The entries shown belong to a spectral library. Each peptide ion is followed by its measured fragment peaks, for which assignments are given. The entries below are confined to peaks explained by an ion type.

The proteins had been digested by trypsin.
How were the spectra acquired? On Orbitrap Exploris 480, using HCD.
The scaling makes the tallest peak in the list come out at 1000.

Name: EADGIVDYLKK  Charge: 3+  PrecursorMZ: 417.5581
102.055[242] = a1
129.102[619] = y1-H2O
130.086[168] = y1-NH3
136.076[666] = imm Y
143.118[424] = internal GI-CO
147.113[307] = y1
171.112[331] = internal GI
173.092[270] = a2
183.076[565] = b2-H2O
242.186[131] = internal LK
275.208[242] = y2
276.180[123] = y4^2
286.139[265] = internal DGI
333.694[163] = y5^2
355.124[211] = b4-H2O
378.164[121] = internal VDY
383.228[676] = y6^2
388.293[124] = y3
439.771[196] = y7^2
468.281[425] = y8^2
516.789[137] = y9-H2O^2
525.795[610] = y9^2
551.356[306] = y4
666.381[887] = y5
765.449[1000] = y6
ID confidence: 0.99

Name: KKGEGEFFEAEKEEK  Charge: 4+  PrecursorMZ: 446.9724
102.055[387] = imm E
120.081[1000] = imm F
129.102[903] = b2^2
130.086[168] = y1-NH3
147.113[191] = y1
187.071[93] = internal GE
267.149[160] = y4^2
276.156[88] = y2
277.118[105] = internal EF
367.189[91] = y6^2
386.187[94] = y9^3
422.705[142] = y7-H2O^2
431.711[93] = y7^2
442.716[248] = precursor-NH3^4
442.967[312] = precursor-NH3^4 13C
505.245[377] = y8^2
578.778[280] = y9^2
579.280[293] = y9^2 13C
612.293[105] = b6-NH3
733.373[199] = y6
862.416[146] = y7
ID confidence: 0.99

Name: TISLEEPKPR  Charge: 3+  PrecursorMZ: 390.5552
175.118[123] = y1
187.144[1000] = a2
215.138[108] = b2
249.163[90] = y4^2
272.172[61] = y2
304.679[59] = y5-H2O^2
330.165[69] = internal SLE
369.201[86] = y6-H2O^2
378.205[82] = y6^2
478.263[540] = y8^2
497.319[389] = y4
626.362[138] = y5
755.402[308] = y6
ID confidence: 0.99